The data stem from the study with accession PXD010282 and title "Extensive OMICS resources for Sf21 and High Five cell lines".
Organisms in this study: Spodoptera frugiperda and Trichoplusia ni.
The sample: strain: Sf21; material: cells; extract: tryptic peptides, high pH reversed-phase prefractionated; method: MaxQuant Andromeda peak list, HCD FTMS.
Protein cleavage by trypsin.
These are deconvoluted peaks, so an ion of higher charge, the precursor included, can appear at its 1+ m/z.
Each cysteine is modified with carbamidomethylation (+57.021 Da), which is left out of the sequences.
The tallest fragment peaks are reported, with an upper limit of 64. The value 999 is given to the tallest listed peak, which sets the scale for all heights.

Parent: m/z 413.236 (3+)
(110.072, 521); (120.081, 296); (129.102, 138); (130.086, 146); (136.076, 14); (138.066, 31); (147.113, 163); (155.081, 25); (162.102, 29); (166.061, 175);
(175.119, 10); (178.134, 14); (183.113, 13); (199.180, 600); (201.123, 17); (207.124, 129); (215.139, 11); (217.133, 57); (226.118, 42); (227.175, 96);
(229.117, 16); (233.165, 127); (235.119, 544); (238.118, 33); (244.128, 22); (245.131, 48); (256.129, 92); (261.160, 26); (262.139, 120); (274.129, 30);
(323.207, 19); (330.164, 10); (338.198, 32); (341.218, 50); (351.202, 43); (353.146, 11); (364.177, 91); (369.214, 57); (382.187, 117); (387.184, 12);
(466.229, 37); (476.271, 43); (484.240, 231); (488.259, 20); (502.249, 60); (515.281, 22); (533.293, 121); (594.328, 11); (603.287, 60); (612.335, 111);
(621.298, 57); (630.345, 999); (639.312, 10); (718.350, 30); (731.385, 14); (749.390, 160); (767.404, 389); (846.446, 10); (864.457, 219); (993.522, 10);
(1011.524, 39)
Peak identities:
| m/z | ion |
|---|---|
| 630.345 | y6 |
| 199.180 | a2 |
| 235.119 | internal-PH |
| 110.072 | imm. H |
| 767.404 | y7 |
| 120.081 | imm. F |
| 484.240 | internal-PGTLD |
| 864.457 | y8 |
| 147.113 | y1 |
| 749.390 | y7-H2O |
| 130.086 | y1-NH3 |
| 129.102 | y1-H2O |
| 207.124 | internal-PH-CO |
| 233.165 | internal-IF-CO |
| 533.293 | y5 |
| 262.139 | y2 |
| 382.187 | internal-FPH |
| 612.335 | y6-H2O |
| 227.175 | b2 |
| 256.129 | internal-PGT |
| 217.133 | internal-FP-CO |
| 369.214 | internal-PGTL |
| 245.131 | internal-FP |
| 476.271 | y4 |
| 1011.524 | y9 |
| 238.118 | internal-PGT-H2O |
| 261.160 | internal-IF |
| 155.081 | internal-PG |
| 244.128 | y2-H2O |
| 515.281 | y5-H2O |
| 201.123 | internal-LD-CO |
| 229.117 | internal-LD |
| 215.139 | internal-TL |
| 330.164 | internal-TLD |
| 993.522 | y9-H2O |
| 846.446 | y8-H2O |
Candidate: LIFPHPGTLDK
Confidence: 99%
PTMs: none; Theoretical neutral mass: 1236.6867 Da; Intensity explained: 86%; Precursor neutral mass: 1236.686 Da; Order taken from the database: T8-L9